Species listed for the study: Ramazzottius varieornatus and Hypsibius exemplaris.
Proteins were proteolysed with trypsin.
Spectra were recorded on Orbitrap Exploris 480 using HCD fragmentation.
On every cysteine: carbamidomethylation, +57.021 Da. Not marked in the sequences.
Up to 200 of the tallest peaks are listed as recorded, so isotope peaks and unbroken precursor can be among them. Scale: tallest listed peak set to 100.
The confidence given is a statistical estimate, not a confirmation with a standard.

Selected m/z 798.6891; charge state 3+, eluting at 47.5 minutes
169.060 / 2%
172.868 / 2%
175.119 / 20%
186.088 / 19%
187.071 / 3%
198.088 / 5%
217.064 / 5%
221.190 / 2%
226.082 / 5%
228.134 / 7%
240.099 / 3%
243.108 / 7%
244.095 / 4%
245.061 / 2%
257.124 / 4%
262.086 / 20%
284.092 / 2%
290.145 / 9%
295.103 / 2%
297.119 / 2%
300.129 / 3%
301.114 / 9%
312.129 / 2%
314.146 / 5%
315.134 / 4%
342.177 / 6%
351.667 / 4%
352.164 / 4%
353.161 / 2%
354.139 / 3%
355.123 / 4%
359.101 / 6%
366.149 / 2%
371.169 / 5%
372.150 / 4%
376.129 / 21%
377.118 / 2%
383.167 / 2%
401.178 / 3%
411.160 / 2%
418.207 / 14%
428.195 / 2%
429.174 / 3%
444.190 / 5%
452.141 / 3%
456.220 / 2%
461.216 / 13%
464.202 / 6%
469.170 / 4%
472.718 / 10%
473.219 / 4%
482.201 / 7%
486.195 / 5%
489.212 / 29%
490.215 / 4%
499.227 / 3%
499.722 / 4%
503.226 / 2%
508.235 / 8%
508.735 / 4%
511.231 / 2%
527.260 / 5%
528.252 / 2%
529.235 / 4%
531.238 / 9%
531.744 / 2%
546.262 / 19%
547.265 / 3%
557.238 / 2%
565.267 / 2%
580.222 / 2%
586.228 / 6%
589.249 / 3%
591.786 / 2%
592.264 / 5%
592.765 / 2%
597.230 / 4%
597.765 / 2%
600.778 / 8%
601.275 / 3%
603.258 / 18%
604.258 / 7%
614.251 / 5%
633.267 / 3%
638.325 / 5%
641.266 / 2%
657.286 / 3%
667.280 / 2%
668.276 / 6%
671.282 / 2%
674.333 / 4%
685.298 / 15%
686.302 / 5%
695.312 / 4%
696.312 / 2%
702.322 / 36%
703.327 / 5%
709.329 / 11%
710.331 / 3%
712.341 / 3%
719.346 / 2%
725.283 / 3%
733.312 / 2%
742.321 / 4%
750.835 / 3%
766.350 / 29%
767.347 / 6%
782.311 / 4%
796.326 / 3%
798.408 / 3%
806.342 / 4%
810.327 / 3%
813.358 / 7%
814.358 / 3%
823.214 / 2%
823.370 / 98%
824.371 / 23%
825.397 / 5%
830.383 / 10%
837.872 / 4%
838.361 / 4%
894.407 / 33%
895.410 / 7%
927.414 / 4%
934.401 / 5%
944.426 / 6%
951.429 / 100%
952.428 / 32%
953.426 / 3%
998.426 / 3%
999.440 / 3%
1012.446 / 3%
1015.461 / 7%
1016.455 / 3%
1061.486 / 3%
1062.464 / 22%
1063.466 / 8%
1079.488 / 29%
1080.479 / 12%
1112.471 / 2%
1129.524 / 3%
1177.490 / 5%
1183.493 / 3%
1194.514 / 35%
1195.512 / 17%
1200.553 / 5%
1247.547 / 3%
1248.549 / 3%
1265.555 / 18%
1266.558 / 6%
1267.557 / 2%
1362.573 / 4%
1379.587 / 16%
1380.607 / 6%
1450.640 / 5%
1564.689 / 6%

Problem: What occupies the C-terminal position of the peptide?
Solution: The residue is arginine (R).

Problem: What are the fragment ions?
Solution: y1 at 175.119 | y2 at 290.145 | y3 at 418.207 | y4 at 546.262 | y5 at 709.329 | y6 at 766.350 | y7 at 823.370 | y8 at 894.407 | y9 at 951.429 | y10 at 1079.488 | y11 at 1194.514 | y11 2+ at 597.765 | y12 at 1265.555 | y13 at 1379.587 | y14 at 1450.640 | y15 at 1564.689 | b2 at 262.086 | b3 at 376.129 | b4 at 489.212 | b5 at 603.258 | b6 at 702.322 | b7 at 830.383 | b8 at 944.426 | b9 at 1015.461 | b11 at 1200.553 | y3-NH3 at 401.178 | y4-H2O at 528.252 | y4-NH3 at 529.235 | y7-NH3 at 806.342 | y9-NH3 at 934.401 | y10-H2O at 1061.486 | y10-NH3 at 1062.464 | y10-H2O 2+ at 531.238 | y11-NH3 at 1177.490 | y11-NH3 2+ at 589.249 | y12-H2O at 1247.547 | y13-NH3 at 1362.573 | y16-H2O 2+ at 837.872 | y16-NH3 2+ at 838.361 | b2-CH4SO at 198.088 | b2-NH3 at 245.061 | b3-CH4SO at 312.129 | b3-NH3 at 359.101 | b5-NH3 at 586.228 | b6-CH4SO at 638.325 | b6-NH3 at 685.298 | b7-NH3 at 813.358 | b9-NH3 at 998.426 | b10-NH3 at 1112.471 | a4 at 461.216 | a6 at 674.333 | internal NA at 186.088 | internal AD at 187.071 | internal NI at 228.134 | internal QN at 243.108 | internal DQ at 244.095 | internal QQ at 257.124 | internal NAN at 300.129 | internal NAD at 301.114 | internal QNA at 314.146 | internal NNI at 342.177 | internal NANA at 371.169 | internal QQD at 372.150 | internal NADQ at 429.174 | internal NNIN at 456.220 | b4 M+1 at 490.215 | y10-H2O 2+ M+1 at 531.744 | y4 M+1 at 547.265 | b5 M+1 at 604.258 | b6-NH3 M+1 at 686.302 | b6 M+1 at 703.327 | y5 M+1 at 710.331 | y6 M+1 at 767.347 | b7-NH3 M+1 at 814.358 | y7 M+1 at 824.371 | y8 M+1 at 895.410 | y9 M+1 at 952.428 | y9 M+2 at 953.426 | b9 M+1 at 1016.455 | y10-NH3 M+1 at 1063.466 | y11 M+1 at 1195.512 | y12-H2O M+1 at 1248.549 | y12 M+1 at 1266.558 | y12 M+2 at 1267.557

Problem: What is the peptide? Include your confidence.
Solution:
- M[Oxidation]NNINVQNANADQGAGGYQQDR (prob. 99%)

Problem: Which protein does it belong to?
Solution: Small ribosomal subunit protein eS17 (RvY_01278-1, A0A1D1UFQ8, Ramazzottius varieornatus), residues 117 to 138.

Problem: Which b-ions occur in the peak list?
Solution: b2, b3, b4, b5, b6, b7, b8, b9 and b11.

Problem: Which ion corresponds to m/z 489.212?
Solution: At m/z 489.212: b4, corresponding to the first 4 residues (MNNI), charge 1+.

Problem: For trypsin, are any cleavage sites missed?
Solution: Zero.